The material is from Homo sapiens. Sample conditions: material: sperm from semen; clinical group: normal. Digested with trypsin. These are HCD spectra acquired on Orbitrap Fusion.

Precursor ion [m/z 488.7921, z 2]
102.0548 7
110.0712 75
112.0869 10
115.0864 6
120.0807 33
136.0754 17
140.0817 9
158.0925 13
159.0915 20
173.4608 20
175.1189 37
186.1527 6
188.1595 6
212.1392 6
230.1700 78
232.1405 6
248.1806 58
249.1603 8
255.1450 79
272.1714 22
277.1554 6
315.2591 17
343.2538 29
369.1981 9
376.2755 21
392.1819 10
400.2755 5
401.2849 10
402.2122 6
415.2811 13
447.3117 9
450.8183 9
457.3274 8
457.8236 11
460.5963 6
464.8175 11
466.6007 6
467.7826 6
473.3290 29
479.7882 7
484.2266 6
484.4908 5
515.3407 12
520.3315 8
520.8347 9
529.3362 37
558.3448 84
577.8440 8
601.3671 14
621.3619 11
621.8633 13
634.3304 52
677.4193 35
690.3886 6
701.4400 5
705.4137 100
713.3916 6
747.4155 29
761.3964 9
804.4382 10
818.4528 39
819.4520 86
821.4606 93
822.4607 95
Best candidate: (tmt)-LGSAFPR
Confidence: strong, 95%
Other possibilities: none close
Precursor error: -0.8 ppm; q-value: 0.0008; Organism: Homo sapiens; Precursor neutral mass: 975.570 Da; Order not shown by the fragments: S3-A4
Assignments: 112.0869 immonium R-NH3 | 120.0807 immonium F | 158.0925 y1-NH3 | 175.1189 y1 | 230.1700 intact tag | 255.1450 y2-NH3 | 272.1714 y2 | 315.2591 a1 | 343.2538 b1 | 400.2755 b2 | 402.2122 y3-NH3 | 479.7882 prec-H2O^2+ | 558.3448 b4 | 634.3304 y6 | 677.4193 a5 | 705.4137 b5